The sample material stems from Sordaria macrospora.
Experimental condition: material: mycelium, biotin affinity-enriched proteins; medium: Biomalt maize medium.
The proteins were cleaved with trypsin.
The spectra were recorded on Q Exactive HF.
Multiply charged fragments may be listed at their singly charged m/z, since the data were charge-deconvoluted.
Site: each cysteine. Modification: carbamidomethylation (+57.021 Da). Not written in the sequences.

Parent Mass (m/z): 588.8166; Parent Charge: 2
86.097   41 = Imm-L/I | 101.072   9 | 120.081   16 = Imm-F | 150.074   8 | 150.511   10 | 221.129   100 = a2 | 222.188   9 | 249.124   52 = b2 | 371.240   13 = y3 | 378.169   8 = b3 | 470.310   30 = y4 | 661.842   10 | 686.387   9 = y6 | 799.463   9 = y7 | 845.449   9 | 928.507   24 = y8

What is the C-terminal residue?
Arginine, written R.

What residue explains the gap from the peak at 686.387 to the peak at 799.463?
gap=113.076; residue=leucine or isoleucine (L/I); residue mass=113.084

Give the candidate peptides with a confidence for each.
TFELTDVPVR (99%)

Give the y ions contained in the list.
y3, y4, y6, y7 and y8.

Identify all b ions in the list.
b2 and b3.